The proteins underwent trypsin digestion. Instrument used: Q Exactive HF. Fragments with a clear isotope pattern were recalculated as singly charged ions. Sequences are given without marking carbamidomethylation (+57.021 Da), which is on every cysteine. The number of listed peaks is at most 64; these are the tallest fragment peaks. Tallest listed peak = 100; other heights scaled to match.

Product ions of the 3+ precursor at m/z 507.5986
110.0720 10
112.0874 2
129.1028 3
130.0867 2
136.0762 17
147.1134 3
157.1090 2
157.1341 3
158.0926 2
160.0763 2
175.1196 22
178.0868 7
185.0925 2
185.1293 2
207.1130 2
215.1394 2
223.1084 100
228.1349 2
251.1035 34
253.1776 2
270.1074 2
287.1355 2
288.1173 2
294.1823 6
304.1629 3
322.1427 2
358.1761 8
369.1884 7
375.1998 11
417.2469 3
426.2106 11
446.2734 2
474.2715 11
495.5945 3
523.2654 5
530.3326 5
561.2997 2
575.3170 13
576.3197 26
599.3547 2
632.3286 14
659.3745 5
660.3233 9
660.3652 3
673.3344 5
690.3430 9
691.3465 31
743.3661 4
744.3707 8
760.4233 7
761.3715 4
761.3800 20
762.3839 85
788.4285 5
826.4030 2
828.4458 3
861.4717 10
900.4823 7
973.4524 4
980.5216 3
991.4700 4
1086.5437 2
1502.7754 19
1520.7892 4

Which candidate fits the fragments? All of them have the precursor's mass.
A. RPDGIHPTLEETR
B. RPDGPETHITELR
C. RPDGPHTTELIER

C, sequence RPDGPHTTELIER. Count the b and y ions that match: 3 for A, 5 for B and 13 for C.

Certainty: very high
Explained peaks:
- 110.0720: H immonium
- 112.0874: R-NH3 immonium
- 157.1090: y1-H2O
- 158.0926: y1-NH3
- 175.1196: y1
- 287.1355: y2-NH3
- 304.1629: y2
- 369.1884: b3
- 417.2469: y3
- 426.2106: b4
- 523.2654: b5
- 530.3326: y4
- 632.3286: a6
- 659.3745: y5
- 660.3233: b6
- 743.3661: b7-H2O
- 760.4233: y6
- 761.3715: b7
- 861.4717: y7
- 973.4524: b9-H2O
- 980.5216: y8-H2O
- 991.4700: b9
- 1086.5437: b10-H2O
- 1520.7892: precursor